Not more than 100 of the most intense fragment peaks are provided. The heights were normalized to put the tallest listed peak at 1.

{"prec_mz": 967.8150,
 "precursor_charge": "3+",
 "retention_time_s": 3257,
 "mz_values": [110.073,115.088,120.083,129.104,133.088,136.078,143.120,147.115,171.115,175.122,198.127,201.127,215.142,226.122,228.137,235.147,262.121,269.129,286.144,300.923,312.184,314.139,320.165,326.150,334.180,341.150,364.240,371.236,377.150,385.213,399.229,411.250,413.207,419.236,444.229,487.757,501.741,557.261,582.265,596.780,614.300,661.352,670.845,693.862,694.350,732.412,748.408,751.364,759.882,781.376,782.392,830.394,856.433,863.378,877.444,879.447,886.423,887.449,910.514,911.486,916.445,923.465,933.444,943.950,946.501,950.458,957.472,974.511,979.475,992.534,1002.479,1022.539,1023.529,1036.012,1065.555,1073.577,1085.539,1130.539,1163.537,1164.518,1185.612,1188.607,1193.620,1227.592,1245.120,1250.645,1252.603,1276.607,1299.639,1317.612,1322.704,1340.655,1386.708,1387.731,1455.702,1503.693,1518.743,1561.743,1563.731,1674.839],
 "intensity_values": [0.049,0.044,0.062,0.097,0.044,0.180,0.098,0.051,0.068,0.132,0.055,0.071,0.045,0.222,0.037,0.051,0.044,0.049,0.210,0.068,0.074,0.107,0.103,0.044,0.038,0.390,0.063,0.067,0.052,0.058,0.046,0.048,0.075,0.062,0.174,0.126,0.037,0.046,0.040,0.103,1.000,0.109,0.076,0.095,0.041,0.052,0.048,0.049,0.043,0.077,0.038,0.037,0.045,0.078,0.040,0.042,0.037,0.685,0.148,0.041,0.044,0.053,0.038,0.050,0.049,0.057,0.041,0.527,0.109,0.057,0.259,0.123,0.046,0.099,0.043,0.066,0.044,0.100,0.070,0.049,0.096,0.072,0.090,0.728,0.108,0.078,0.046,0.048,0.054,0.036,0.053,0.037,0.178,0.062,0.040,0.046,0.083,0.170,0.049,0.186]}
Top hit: GLDISNVSHVYNFDIPQDPESYVHR, very strong
Formula: C129H189N35O42
Mass error: +17.3 ppm
Cleavages seen: 17 of 24
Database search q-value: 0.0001
Source protein: DEAD-box ATP-dependent RNA helicase CshA (cshA, A0A2X0QDV6)
Position in protein: 303-327
Fragment assignments:
* 175.122 = y1
* 312.184 = y2
* 411.250 = y3
* 661.352 = y5
* 887.449 = y7
* 444.229 = y7²⁺
* 1002.479 = y8
* 501.741 = y8²⁺
* 1130.539 = y9
* 1227.592 = y10
* 614.300 = y10²⁺
* 670.845 = y11²⁺
* 1455.702 = y12
* 171.115 = b2
* 286.144 = b3
* 399.229 = b4
* 923.465 = b9
* 1022.539 = b10
* 1185.612 = b11
* 1299.639 = b12
* 1561.743 = b14
* 781.376 = b14²⁺
* 1674.839 = b15
* 557.261 = y9-NH3²⁺
* 877.444 = b16-H2O²⁺
* 143.120 = a2
* 371.236 = a4
* 198.127 = internal-PQ-CO
* 201.127 = internal-IS
* 226.122 = internal-PQ
* 262.121 = internal-NF
* 314.139 = internal-PES
* 341.150 = internal-PQD
* 377.150 = internal-NFD
* 110.073 = Imm-H
* 120.083 = Imm-F
* 136.078 = Imm-Y

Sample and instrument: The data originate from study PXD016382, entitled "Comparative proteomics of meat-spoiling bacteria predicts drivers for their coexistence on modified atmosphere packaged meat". The sample was digested using trypsin. Which instrument and fragmentation? Q Exactive HF-X and HCD.